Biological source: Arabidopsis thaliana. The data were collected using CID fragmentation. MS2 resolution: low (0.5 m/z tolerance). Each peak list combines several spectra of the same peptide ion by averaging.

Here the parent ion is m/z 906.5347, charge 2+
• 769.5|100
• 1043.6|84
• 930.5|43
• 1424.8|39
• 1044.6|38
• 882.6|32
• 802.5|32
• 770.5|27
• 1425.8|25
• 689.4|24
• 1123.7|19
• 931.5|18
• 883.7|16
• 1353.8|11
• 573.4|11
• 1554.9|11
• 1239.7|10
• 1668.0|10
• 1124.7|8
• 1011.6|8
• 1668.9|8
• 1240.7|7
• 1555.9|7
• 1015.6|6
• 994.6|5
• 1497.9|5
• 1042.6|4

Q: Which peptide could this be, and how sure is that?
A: [iTRAQ4plex]-LGPNYLQLPVNAPK[iTRAQ4plex]
Confidence: firm

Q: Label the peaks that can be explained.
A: [(573.4, "y4"), (769.5, "y6"), (882.6, "y7"), (1123.7, "y9"), (1497.9, "y12"), (1554.9, "y13"), (689.4, "b5"), (802.5, "b6"), (930.5, "b7"), (1043.6, "b8"), (1239.7, "b10"), (1353.8, "b11"), (1424.8, "b12"), (1015.6, "a8"), (770.5, "y6 iso1"), (883.7, "y7 iso1"), (931.5, "b7 iso1"), (1044.6, "b8 iso1"), (1124.7, "y9 iso1"), (1240.7, "b10 iso1"), (1425.8, "b12 iso1"), (1555.9, "y13 iso1")]

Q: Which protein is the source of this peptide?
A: Catalase-2 (CAT2, P25819), residues 356 to 369; it is shared, with other genes numbering 2.

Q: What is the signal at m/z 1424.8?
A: Peak at m/z 1424.8, assigned b12: the first 12 residues (LGPNYLQLPVNA), charge 1+.